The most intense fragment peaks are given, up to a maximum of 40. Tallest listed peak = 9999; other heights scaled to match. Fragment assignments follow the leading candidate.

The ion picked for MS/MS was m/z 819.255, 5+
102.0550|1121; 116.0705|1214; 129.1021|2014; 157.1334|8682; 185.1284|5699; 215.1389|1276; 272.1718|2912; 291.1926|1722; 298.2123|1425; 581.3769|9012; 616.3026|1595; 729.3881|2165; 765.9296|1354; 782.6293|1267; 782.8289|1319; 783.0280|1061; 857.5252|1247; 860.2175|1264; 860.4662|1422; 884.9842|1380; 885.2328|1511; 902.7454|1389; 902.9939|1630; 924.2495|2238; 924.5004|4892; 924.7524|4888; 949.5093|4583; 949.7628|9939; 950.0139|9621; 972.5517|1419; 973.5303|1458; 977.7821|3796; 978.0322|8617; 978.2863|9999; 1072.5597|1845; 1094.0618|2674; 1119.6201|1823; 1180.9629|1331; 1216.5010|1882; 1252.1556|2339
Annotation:
| m/z | ion |
|---|---|
| 272.1718 | y2 +PR |
| 581.3769 | y5 +PVI |
| 291.1926 | y5(2+) |
| 857.5252 | y7 +YL |
| 972.5517 | y8 +D |
| 1119.6201 | y9 +F |
| 765.9296 | y12(2+) +PWK |
| 1252.1556 | y21(2+) |
| 185.1284 | b2 +AI |
| 298.2123 | b3 +I |
| 157.1334 | a2 |
| 102.0550 | Imm-E |
Assignment: AIITSAVGHLLEQKKPMTEEGKSLPWKFDYLPVIPR
Conf.: 90%
Chemical formula: C190H303N47O51S
Monoisotopic mass: 4091.2282 Da
Bond coverage: 9 of 35
Source protein: DNA topoisomerase (Amuc_0898, B2UQJ6)
Location: 42-77
Taxon: Akkermansia muciniphila
Neutral mass: 4091.239 Da

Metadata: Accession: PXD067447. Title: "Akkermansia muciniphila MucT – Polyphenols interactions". This sample is of Akkermansia muciniphila ATCC BAA-835 origin. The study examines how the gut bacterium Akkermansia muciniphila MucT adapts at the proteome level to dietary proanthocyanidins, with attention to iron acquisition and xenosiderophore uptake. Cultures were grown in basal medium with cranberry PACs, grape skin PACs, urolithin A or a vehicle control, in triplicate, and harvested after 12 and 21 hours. Conditions of this sample: strain: MucT (ATCC BAA-835); material: cells; medium: basal medium; treatment: vehicle control; time: 12 h. Protein digestion was performed with trypsin. Acquisition: HCD on Orbitrap Exploris 480.